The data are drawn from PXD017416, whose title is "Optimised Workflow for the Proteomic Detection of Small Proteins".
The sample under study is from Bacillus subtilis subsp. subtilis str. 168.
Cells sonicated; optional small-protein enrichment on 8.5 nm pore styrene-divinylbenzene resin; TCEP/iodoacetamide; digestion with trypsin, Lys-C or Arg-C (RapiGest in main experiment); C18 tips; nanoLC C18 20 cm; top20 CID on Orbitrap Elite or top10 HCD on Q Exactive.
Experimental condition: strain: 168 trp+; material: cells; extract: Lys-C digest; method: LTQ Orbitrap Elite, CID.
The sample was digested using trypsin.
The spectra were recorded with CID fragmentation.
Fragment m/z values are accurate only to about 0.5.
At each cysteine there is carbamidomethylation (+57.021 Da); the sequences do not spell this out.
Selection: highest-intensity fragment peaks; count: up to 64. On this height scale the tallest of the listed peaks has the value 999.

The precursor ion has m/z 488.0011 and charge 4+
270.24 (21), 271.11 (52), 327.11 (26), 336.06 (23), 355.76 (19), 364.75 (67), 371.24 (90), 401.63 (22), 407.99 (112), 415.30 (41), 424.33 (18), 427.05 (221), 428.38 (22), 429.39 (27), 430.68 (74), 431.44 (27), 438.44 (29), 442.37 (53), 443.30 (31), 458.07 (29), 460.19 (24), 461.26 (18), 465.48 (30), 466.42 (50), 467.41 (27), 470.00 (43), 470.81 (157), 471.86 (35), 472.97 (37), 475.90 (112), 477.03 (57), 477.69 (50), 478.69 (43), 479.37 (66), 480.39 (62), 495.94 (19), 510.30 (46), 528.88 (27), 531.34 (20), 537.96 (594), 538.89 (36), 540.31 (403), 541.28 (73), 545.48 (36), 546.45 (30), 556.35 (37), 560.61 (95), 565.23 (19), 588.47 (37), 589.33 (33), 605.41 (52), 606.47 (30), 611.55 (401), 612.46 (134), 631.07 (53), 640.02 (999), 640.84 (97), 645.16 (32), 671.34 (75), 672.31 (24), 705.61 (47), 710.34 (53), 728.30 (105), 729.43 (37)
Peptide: [Carbamyl]-ARPGDMGFDVVHLNLHK (75%)
Annotated peaks:
270.24 21 unassigned
271.11 52 unassigned
327.11 26 unassigned
336.06 23 unassigned
355.76 19 unassigned
364.75 67 unassigned
371.24 90 unassigned
401.63 22 unassigned
407.99 112 unassigned
415.30 41 unassigned
424.33 18 unassigned
427.05 221 y11+++
428.38 22 unassigned
429.39 27 unassigned
430.68 74 unassigned
431.44 27 unassigned
438.44 29 unassigned
442.37 53 unassigned
443.30 31 unassigned
458.07 29 unassigned
460.19 24 unassigned
461.26 18 unassigned
465.48 30 unassigned
466.42 50 unassigned
467.41 27 unassigned
470.00 43 unassigned
470.81 157 y12+++
471.86 35 unassigned
472.97 37 unassigned
475.90 112 unassigned
477.03 57 unassigned
477.69 50 unassigned
478.69 43 unassigned
479.37 66 unassigned
480.39 62 unassigned
495.94 19 unassigned
510.30 46 unassigned
528.88 27 unassigned
531.34 20 unassigned
537.96 594 y9++
538.89 36 unassigned
540.31 403 b5+
541.28 73 b5+ isotope
545.48 36 unassigned
546.45 30 unassigned
556.35 37 unassigned
560.61 95 y15+++
565.23 19 unassigned
588.47 37 unassigned
589.33 33 unassigned
605.41 52 unassigned
606.47 30 unassigned
611.55 401 y10++
612.46 134 unassigned
631.07 53 unassigned
640.02 999 y11++
640.84 97 unassigned
645.16 32 unassigned
671.34 75 b6+
672.31 24 b6+ isotope
705.61 47 unassigned
710.34 53 unassigned
728.30 105 b7+
729.43 37 b7+ isotope